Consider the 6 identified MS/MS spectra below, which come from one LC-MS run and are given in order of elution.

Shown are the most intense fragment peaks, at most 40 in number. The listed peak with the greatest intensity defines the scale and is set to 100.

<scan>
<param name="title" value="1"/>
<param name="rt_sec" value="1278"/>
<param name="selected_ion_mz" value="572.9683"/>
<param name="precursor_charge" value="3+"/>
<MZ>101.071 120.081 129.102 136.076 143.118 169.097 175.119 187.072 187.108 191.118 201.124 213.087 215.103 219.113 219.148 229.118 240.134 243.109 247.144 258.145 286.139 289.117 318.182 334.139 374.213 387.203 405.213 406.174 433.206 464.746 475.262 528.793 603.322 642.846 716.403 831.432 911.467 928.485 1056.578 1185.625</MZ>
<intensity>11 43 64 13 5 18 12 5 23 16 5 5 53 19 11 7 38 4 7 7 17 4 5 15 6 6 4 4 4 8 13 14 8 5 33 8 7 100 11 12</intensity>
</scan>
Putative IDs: {"VDAFVEKPDLQTAQR": "almost certain, 99%"}
Chemical formula: C75H121N21O25; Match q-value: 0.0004; Source protein: mannose-1-phosphate guanylyltransferase (cpsB, A0A177ND79); Protein positions: 166-180; Order not fixed by the main ion series: V1-D2, A13-Q14
Fragment ions: 175.12 y1; 374.21 y3; 475.26 y4; 603.32 y5; 716.40 y6; 831.43 y7; 928.49 y8; 464.75 y8++; 1056.58 y9; 528.79 y9++; 1185.63 y10; 642.85 y11++; 215.10 b2; 286.14 b3; 433.21 b4; 187.11 a2; 258.15 a3; 405.21 a4; 187.07 int DA; 191.12 int AF-CO; 201.12 int VE-CO; 213.09 int PD; 219.11 int AF; 219.15 int FV-CO; 229.12 int VE; 247.14 int FV; 318.18 int AFV; 334.14 int DAF; 101.07 immonium Q; 120.08 immonium F

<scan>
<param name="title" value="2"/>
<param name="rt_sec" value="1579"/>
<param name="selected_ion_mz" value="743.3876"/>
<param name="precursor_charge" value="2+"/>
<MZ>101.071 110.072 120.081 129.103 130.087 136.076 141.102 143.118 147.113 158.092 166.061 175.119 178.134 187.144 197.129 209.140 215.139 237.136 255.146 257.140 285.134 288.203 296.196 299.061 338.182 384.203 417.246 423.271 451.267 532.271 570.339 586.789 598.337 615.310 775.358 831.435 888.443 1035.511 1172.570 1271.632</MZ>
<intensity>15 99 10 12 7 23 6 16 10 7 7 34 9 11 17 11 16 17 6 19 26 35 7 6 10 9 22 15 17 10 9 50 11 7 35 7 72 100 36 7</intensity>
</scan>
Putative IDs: {"LTVHFINEDEIR": "almost certain, 99%"}
Chemical formula: C66H104N18O21; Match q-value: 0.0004; Order not fixed by the main ion series: L1-T2, N7-E8
Fragment ions: 175.12 y1; 288.20 y2; 417.25 y3; 532.27 y4; 775.36 y6; 888.44 y7; 1035.51 y8; 1172.57 y9; 586.79 y9++; 1271.63 y10; 215.14 b2; 451.27 b4; 598.34 b5; 158.09 y1-NH3; 197.13 b2-H2O; 296.20 b3-H2O; 187.14 a2; 423.27 a4; 570.34 a5; 209.14 int VH-CO; 237.14 int VH; 257.14 int HF-CO; 285.13 int HF; 338.18 int TVH; 384.20 int VHF; 110.07 immonium H; 120.08 immonium F

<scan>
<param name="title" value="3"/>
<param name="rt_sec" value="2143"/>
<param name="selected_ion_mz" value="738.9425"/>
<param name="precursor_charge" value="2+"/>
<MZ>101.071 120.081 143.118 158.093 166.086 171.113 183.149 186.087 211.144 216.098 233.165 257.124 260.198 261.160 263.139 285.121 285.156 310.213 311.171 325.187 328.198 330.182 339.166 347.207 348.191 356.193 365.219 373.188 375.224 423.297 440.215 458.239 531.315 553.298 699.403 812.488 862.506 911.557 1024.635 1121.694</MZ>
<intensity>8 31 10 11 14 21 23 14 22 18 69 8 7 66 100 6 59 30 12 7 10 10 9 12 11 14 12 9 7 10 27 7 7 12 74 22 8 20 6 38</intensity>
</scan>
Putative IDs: {"VANAPIVLPAGVDIK": "almost certain, 99%"}
Chemical formula: C68H117N17O19; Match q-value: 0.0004; Source protein: Large ribosomal subunit protein uL6 (rplF, A0A291INQ8); Protein positions: 4-18; Order not fixed by the main ion series: V1-A2, P9-A10, G11-V12, I14-K15
Fragment ions: 260.20 y2; 375.22 y3; 531.32 y5; 699.40 y7; 812.49 y8; 911.56 y9; 1024.64 y10; 1121.69 y11; 171.11 b2; 285.16 b3; 356.19 b4; 339.17 b4-NH3; 143.12 a2; 328.20 a4; 257.12 int ANA; 310.21 int PIV; 325.19 int PAGV; 423.30 int PIVL; 440.22 int PAGVD; 553.30 int PAGVDI

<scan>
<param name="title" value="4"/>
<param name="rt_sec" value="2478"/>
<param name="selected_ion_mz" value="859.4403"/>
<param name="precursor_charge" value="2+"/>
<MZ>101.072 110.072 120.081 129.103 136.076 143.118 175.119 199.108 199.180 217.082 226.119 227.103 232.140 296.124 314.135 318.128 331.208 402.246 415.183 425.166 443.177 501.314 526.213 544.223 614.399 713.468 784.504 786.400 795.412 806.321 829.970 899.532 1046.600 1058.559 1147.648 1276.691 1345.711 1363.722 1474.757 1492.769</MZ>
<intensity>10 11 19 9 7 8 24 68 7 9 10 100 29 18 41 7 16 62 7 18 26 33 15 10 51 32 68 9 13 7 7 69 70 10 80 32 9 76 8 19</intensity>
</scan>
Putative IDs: {"GAPESETFDAVLVAVGR": "almost certain, 99%"}
Chemical formula: C75H120N20O26; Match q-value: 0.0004; Source protein: Dihydrolipoyl dehydrogenase (A1507_00545, A0A177NL76); Protein positions: 258-274; Order not fixed by the main ion series: G1-A2
Fragment ions: 175.12 y1; 232.14 y2; 331.21 y3; 402.25 y4; 501.31 y5; 614.40 y6; 713.47 y7; 784.50 y8; 899.53 y9; 1046.60 y10; 1147.65 y11; 1276.69 y12; 1363.72 y13; 1492.77 y14; 795.41 y15++; 226.12 b3; 1345.71 y13-H2O; 1474.76 y14-H2O; 786.40 y15-H2O++; 101.07 a2; 199.11 int PE-CO; 217.08 int ES; 227.10 int PE; 296.12 int PES-H2O; 314.14 int PES; 318.13 int SET; 443.18 int PESE; 544.22 int PESET; 120.08 immonium F

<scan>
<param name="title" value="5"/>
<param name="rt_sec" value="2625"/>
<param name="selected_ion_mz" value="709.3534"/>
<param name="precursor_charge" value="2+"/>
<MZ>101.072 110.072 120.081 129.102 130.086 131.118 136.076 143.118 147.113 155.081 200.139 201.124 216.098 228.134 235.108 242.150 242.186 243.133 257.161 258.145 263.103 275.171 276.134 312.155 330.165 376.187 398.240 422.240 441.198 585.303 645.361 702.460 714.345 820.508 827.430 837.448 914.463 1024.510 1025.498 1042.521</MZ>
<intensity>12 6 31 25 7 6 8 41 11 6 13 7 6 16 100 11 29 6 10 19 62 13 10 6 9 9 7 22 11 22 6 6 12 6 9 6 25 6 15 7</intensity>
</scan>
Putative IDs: {"DFIQSLEYFQK": "almost certain, 99%"}
Chemical formula: C67H96N14O20; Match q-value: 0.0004; Order not fixed by the main ion series: D1-F2
Fragment ions: 147.11 y1; 275.17 y2; 422.24 y3; 585.30 y4; 714.35 y5; 827.43 y6; 914.46 y7; 1042.52 y8; 263.10 b2; 376.19 b3; 129.10 y1-H2O; 130.09 y1-NH3; 257.16 y2-H2O; 258.15 y2-NH3; 1024.51 y8-H2O; 1025.50 y8-NH3; 235.11 a2; 201.12 int SL; 216.10 int QS; 242.15 int IQ; 243.13 int LE; 276.13 int FQ; 312.16 int SLE-H2O; 330.17 int SLE; 101.07 immonium Q; 120.08 immonium F; 136.08 immonium Y

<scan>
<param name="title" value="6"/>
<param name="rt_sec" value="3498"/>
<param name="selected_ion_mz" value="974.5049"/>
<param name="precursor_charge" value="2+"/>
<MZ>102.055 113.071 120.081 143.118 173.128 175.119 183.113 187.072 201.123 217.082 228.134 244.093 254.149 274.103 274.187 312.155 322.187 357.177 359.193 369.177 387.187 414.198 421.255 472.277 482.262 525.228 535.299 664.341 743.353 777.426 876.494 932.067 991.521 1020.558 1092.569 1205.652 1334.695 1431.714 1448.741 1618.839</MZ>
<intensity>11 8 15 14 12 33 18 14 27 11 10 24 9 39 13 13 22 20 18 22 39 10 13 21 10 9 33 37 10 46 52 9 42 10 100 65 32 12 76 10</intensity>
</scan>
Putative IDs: {"LSEGINELTDVIENVFR": "almost certain, 99%"}
Chemical formula: C85H138N22O30; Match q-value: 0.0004; Order not fixed by the main ion series: L1-S2
Fragment ions: 175.12 y1; 322.19 y2; 421.26 y3; 535.30 y4; 664.34 y5; 777.43 y6; 876.49 y7; 991.52 y8; 1092.57 y9; 1205.65 y10; 1334.70 y11; 1448.74 y12; 1618.84 y14; 201.12 b2; 387.19 b4; 743.35 b7; 1431.71 y12-NH3; 183.11 b2-H2O; 312.16 b3-H2O; 369.18 b4-H2O; 482.26 b5-H2O; 173.13 a2; 359.19 a4; 187.07 int EG; 217.08 int SE; 228.13 int IN; 244.09 int NE; 274.10 int SEG; 357.18 int INE; 414.20 int EGIN; 102.06 immonium E; 120.08 immonium F

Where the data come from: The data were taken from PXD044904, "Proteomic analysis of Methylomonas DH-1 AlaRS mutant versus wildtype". Organism(s): Methylomonas sp. The study asks why a single-point mutation (L219M) in alanyl-tRNA synthetase raises lactate tolerance in the methanotroph Methylomonas sp. DH-1. Whole-cell proteomes of strains carrying wild-type AlaRS or AlaRS L219M were compared under normal growth and lactate stress. The sample: strain: DH-1; material: cells; medium: nitrate mineral salts medium with 20% methane. Protease: trypsin. Mass spectrometer Q Exactive Plus, fragmentation HCD.